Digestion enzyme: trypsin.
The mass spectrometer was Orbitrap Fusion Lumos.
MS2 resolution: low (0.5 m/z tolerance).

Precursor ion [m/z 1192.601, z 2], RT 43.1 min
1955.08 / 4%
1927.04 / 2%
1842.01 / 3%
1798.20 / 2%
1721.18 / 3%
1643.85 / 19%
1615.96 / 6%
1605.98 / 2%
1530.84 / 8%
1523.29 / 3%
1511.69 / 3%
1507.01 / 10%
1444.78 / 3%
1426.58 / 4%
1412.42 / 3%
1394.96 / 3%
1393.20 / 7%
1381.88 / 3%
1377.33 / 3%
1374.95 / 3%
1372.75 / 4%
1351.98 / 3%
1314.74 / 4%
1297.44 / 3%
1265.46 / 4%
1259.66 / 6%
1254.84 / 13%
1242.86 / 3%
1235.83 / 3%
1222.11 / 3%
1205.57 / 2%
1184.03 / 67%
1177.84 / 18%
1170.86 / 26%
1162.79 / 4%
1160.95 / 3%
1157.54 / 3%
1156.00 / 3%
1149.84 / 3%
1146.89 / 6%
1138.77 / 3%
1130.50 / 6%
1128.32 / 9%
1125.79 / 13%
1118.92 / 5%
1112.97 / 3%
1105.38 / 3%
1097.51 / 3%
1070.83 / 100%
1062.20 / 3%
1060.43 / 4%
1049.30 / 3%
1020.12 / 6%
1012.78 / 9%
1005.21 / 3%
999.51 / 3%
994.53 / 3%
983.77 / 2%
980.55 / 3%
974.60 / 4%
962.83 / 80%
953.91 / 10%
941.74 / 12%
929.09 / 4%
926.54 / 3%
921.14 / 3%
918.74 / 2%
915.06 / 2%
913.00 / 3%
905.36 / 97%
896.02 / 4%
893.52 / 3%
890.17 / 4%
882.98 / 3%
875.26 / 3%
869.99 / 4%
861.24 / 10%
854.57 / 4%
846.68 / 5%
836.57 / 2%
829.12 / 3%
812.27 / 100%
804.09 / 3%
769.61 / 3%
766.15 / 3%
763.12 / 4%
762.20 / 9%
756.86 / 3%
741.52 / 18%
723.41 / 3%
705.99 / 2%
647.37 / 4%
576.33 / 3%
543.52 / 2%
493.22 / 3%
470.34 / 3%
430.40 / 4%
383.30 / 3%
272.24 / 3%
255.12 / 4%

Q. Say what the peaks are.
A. y2 272.24, y4 430.40, y5 543.52, y7 741.52, y8 854.57, y9 941.74, y10 1012.78, y11 1125.79, y12 1254.84, y13 2+ 705.99, y15 2+ 812.27, y17 2+ 905.36, y18 2+ 962.83, y19 2+ 1020.12, y20 2+ 1070.83, y21 2+ 1128.32, b5 576.33, b6 647.37, b7 762.20, b9 974.60, b10 1130.50, b11 1259.66, b12 1372.75, b14 1530.84, b15 1643.85, b17 1842.01, b18 1955.08, y8-H2O 836.57, y14-NH3 1507.01, y15-NH3 1605.98, y18-H2O 2+ 953.91, a18 1927.04, prec-H2O 2+ 1184.03, b7 isotope 763.12

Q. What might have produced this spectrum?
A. (+42.01)-SDTDDADVLRELASLPTIASPR (99%)

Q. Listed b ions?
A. b5, b6, b7, b9, b10, b11, b12, b14, b15, b17 and b18.